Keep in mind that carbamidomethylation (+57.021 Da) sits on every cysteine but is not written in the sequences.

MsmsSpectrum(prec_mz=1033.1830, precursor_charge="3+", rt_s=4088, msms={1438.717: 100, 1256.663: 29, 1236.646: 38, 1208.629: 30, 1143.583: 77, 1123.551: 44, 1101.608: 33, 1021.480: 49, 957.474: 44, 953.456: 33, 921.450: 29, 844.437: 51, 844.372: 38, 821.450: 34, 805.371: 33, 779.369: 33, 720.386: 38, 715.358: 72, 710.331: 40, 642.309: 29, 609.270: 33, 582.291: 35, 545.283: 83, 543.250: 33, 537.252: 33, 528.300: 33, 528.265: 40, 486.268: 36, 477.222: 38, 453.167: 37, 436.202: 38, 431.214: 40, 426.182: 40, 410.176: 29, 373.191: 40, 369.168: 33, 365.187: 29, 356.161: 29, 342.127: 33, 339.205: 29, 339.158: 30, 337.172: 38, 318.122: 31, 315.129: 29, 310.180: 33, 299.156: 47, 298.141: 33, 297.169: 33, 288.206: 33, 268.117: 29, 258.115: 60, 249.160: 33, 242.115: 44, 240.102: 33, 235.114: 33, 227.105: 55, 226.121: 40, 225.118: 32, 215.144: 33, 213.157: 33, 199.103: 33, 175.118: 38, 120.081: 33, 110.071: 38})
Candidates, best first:
1) LCVLDLSHNALSDPEILSVLESM(+15.99)PCLR [90%]
Modified residues: oxidation on M23; Elemental formula: C132H221N35O44S3; Calculated mass: 3096.5294 Da; Intensity explained: 34%; Bond coverage: 10 of 26; From protein: Dynein axonemal assembly factor 1 (Dnaaf1, Q9D2H9); Position in protein: 216-242; Taxon: Mus musculus
Peak labels: immonium H at 110.071; y1 at 175.118; y2 at 288.206; int(DPE) at 342.127; b3 at 373.191; int(SHNA) at 410.176; y3-NH3 at 431.214; b4 at 486.268; y4-NH3 at 528.265; y4 at 545.283; y6-CH4SO at 715.358; y6 at 779.369; y8 at 1021.480; b10 at 1123.551; y10-CH4SO at 1143.583; b11 at 1236.646; y11-CH4SO at 1256.663; b13 at 1438.717

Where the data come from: organism=Mus musculus. Sample details: material: testis; genotype: PRSS37-EGFP knock-in heterozygous; extract: anti-GFP immunoprecipitation. Digestion of the proteins employed trypsin. Which instrument? TripleTOF 5600.